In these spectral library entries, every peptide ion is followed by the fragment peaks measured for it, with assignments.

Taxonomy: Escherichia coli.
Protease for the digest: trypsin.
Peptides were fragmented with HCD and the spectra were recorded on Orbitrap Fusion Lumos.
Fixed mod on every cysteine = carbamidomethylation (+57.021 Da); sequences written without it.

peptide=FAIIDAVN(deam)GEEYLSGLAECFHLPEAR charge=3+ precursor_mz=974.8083
178.288(91)
191.118(63) = a2+
199.181(37)
219.113(241) = b2+
246.157(67) = y2+
287.176(56)
300.156(56) = IDA internal
332.198(331) = b3+
342.204(45) = IID internal
399.225(27) = IDAV internal
405.178(56)
413.241(36) = AIID internal
417.288(73) = a4+
445.283(102) = b4+
447.225(31)
472.253(307) = y4+
480.247(45)
490.268(36)
504.247(28)
518.263(110)
542.299(28) = b5-H2O+
560.310(87) = b5+
585.338(92) = y5+
594.206(28)
617.331(105)
631.347(132) = b6+
666.348(32)
722.397(55) = y6+
730.416(184) = b7+
743.862(47) = y13++
767.396(39)
800.403(28) = y14++
864.411(59) = y23+++
881.936(35) = y15++
888.893(46)
902.106(78) = y24+++
927.427(123)
946.457(52) = y16++
968.803(60) = prec-H2O+++
1010.978(77) = y17++
1026.495(110)
1029.497(45) = y8+
1039.489(194) = y18++
1049.482(61)
1087.998(41) = y19-H2O++
1096.510(33)
1097.003(999) = y19++
1137.531(30) = y20-H2O++
1146.537(444) = y20++
1158.539(61) = y9+
1182.056(252) = y21++
1212.560(81) = y10-NH3+
1229.576(98) = y10+
1239.078(34)
1239.570(652) = y22++
1295.620(28)
1296.112(334) = y23++
1326.603(46)
1352.654(50) = y24++
1399.682(73) = y12+
1451.657(31)
1486.714(123) = y13+
1599.798(56) = y14+
1721.754(32)
How sure: confident, 99%

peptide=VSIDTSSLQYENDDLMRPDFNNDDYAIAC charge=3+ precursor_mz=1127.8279
162.022(61)
178.284(33)
178.289(95)
179.049(690) = y1+
187.108(23) = b2+
232.076(19) = y2-H2O+
250.086(999) = y2+
252.082(21)
282.182(20) = b3-H2O+
363.171(122) = y3+
415.220(28) = b4+
434.208(38) = y4+
486.222(23)
516.267(19) = b5+
668.327(21)
672.323(32) = b7-H2O+
767.396(25)
785.407(37) = b8-H2O+
803.418(26) = b8+
818.299(42)
913.464(20) = b9-H2O+
931.476(51) = b9+
974.401(25)
975.954(32) = b17-NH3++
983.760(34)
984.458(105) = b17++
1007.105(23)
1007.440(77)
1045.136(28)
1052.401(32)
1068.481(21)
1094.540(27) = b10+
1145.474(24)
1165.490(43)
1208.501(30)
1221.552(20)
1226.002(28) = y20++
1226.503(47) = y20++ isotope
1278.073(19) = b22++
1290.532(37)
1321.586(28)
1393.104(77) = b24++
1393.605(149) = b24++ isotope
1414.564(67) = y12+
1452.632(44)
1457.626(29)
1474.637(49) = b25++
1484.133(20) = y25++
1492.643(32)
1501.149(53) = b26-H2O++
1510.155(188) = b26++
1549.186(26)
1557.692(31) = b27-H2O++
1558.192(112) = b27-NH3++
1566.696(144) = b27++
1567.198(407) = b27++ isotope
1570.666(34) = y13+
1593.708(39) = b28-NH3++
1602.217(53) = b28++
1602.717(168) = b28++ isotope
1680.758(20) = b15+
1812.808(20)
1855.735(22)
1967.905(31) = b17+
How sure: confident, 99%

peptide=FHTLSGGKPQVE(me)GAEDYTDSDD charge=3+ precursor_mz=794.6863
175.072(70) = DS-CO internal
178.285(183)
178.290(213)
203.067(295) = DS internal
217.083(125) = TD internal
231.062(71) = y2-H2O+
242.187(124)
249.073(577) = y2+
268.109(67)
285.136(556) = b2+
300.084(142)
318.095(220) = y3-H2O+
336.105(349) = y3+
386.184(184) = b3+
401.132(151)
414.724(85) = b8++
419.143(168) = TDSD internal
433.122(120) = y4-H2O+
451.133(289) = y4+
534.170(115) = y5-H2O+
552.180(300) = y5+
576.814(175) = b11++
586.300(89) = b5+
638.642(141)
638.976(208)
644.645(119)
644.979(192)
648.343(231) = b12++
676.855(88) = b13++
682.988(67)
700.409(124)
706.328(72)
711.998(120)
712.333(171)
712.373(252) = b14++
715.245(95) = y6+
716.396(98)
738.669(83)
744.337(206)
750.340(114)
750.676(194)
767.890(92) = b15-H2O++
776.895(376) = b15++
782.680(80)
788.683(266) = prec-H2O+++
825.402(230) = b16-H2O++
828.439(91) = b8+
834.408(999) = b16++
901.942(132)
906.933(79) = b17-H2O++
907.434(121) = b17-NH3++
915.940(973) = b17++
957.458(133) = b18-H2O++
957.959(216) = b18-NH3++
966.463(598) = b18++
1014.972(89) = b19-H2O++
1023.977(590) = b19++
1024.479(957) = b19++ isotope
1058.988(125) = b20-NH3++
1067.492(452) = b20++
1125.006(71) = b21++
1152.619(90) = b11+
1230.431(76) = y11+
1383.677(71)
How sure: fairly confident, 90%